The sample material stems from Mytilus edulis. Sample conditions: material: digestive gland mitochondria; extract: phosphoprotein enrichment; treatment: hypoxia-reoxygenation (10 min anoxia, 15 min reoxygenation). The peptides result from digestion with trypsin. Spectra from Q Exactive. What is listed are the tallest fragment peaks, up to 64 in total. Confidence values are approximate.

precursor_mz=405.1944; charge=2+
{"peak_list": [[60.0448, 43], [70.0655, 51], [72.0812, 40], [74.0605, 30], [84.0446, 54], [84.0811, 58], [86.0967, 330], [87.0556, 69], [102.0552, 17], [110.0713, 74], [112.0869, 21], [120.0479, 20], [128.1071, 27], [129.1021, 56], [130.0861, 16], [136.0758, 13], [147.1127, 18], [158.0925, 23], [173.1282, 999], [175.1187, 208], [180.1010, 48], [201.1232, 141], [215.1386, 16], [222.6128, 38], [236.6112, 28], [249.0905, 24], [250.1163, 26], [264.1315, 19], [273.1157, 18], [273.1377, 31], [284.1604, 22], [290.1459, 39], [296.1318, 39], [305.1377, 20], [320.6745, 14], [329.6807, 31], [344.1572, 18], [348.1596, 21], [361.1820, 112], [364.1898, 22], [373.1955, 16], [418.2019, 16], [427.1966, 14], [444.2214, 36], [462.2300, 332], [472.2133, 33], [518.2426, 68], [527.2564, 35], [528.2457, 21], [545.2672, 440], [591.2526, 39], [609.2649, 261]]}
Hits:
* SLM(ox)TADR (confidence 99%)
PTMs: oxidation on M3; Precursor error: -0.8 ppm; Explained intensity: 78%; Bond coverage: 5 of 6; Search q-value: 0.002; Source protein: TOM70 (MEDL_47691, A0A8S3TN41); Residues: 145-151; Residues the ladder does not order: S1-L2
Marked peaks: a(1) = 60.0448, T immonium = 74.0605, L/I immonium = 86.0967, R-17 immonium = 112.0869, y(1)-17 = 158.0925, a(2) = 173.1282, y(1) = 175.1187, b(2) = 201.1232, y(4)-18(2+) = 222.6128, M(ox)T internal = 249.0905, y(2)-17 = 273.1157, y(5)-64(2+) = 273.1377, b(3)-64 = 284.1604, y(2) = 290.1459, y(5)-18(2+) = 296.1318, y(5)(2+) = 305.1377, y(3)-17 = 344.1572, b(3) = 348.1596, y(3) = 361.1820, parent-64(2+) = 373.1955, y(4)-18 = 444.2214, y(4) = 462.2300, y(5)-64 = 545.2672, y(5)-18 = 591.2526, y(5) = 609.2649